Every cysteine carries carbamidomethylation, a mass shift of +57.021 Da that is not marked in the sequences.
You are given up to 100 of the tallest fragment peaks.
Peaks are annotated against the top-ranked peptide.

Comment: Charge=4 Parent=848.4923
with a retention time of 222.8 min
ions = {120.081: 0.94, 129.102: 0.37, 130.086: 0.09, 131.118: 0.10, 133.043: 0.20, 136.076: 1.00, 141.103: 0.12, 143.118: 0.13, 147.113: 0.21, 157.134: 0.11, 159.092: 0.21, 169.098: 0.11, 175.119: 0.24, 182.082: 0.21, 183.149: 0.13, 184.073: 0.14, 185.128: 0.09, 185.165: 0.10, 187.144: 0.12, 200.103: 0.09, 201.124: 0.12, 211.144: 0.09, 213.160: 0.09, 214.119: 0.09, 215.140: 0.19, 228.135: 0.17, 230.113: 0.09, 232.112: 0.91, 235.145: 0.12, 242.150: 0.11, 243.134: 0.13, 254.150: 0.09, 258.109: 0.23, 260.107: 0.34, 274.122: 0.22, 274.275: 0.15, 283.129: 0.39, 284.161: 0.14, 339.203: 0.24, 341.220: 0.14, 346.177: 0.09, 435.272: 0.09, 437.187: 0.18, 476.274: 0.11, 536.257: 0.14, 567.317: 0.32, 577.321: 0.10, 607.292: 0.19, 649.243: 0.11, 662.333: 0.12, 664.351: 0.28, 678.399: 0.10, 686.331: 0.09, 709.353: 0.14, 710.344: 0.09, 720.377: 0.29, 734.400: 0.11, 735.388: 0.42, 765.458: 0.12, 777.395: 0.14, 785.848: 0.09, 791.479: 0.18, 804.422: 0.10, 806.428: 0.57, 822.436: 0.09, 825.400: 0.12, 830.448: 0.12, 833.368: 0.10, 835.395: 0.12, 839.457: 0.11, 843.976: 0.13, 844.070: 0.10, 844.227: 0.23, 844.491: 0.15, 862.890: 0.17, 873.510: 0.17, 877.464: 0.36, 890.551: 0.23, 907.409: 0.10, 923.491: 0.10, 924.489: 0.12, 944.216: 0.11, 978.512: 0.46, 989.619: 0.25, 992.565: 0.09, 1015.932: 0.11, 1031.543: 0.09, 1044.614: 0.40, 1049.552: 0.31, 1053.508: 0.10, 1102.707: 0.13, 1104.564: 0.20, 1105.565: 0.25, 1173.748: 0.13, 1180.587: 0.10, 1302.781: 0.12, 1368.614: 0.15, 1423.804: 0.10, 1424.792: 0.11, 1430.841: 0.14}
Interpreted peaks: 120.081 = imm. F, 133.043 = a1, 136.076 = imm. Y, 175.119 = y1, 232.112 = a2, 260.107 = b2, 435.272 = y3, 678.399 = y5, 765.458 = y13++, 791.479 = y6, 843.976 = prec-H2O++++, 844.227 = prec-NH3++++, 873.510 = y7-NH3, 890.551 = y7, 944.216 = y24+++, 989.619 = y8, 1044.614 = y27+++, 1102.707 = y9, 1173.748 = y10, 1302.781 = y11, 1430.841 = y12
Rank 1: CVSTLLELIQTKVNYVVQEAIVVIKDIFR
Posterior probability: 90%
Could also be: none
PTMs: only the fixed ones; Elemental formula: C155H260N38O44S; Calculated monoisotopic mass: 3389.8996 Da; Mass error: +11.9 ppm; Bond coverage: 13 of 28; Source protein: AP complex subunit beta (A0A8R1WL72); Position in protein: 392-420; Organism: Bombyx mori; Neutral mass: 3389.940 Da

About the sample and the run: The sample under study is from Bombyx mori. Recorded for this sample: extract: HILIC glycopeptide enrichment, trypsin in-solution digest. The digesting enzyme was trypsin. Mass spectrometer Q Exactive HF, fragmentation HCD.